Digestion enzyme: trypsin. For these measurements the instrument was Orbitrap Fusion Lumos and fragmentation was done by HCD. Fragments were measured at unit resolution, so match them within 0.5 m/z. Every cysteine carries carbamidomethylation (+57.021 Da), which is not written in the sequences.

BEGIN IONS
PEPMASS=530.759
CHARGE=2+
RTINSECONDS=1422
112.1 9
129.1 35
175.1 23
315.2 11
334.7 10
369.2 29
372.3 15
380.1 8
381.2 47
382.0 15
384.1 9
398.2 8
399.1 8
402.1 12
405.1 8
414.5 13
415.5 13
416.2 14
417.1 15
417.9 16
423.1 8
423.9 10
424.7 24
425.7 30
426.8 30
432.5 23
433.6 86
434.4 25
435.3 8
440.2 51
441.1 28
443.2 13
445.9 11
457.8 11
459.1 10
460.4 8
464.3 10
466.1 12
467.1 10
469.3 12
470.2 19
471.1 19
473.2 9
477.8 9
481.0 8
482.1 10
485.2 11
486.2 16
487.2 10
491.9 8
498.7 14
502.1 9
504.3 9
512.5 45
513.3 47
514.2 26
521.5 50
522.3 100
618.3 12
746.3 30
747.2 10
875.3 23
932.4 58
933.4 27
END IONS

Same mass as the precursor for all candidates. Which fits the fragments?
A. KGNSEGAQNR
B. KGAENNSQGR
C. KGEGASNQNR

C

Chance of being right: 99%
Peak assignments: y1 (175.1) | y3 (417.1) | y5 (618.3) | y7 (746.3) | y8 (875.3) | y9 (932.4) | b3 (315.2) | b4 (372.3) | b5 (443.2) | y4-H2O (513.3) | precursor-H2O 2+ (521.5) | y7 isotope (747.2) | y9 isotope (933.4)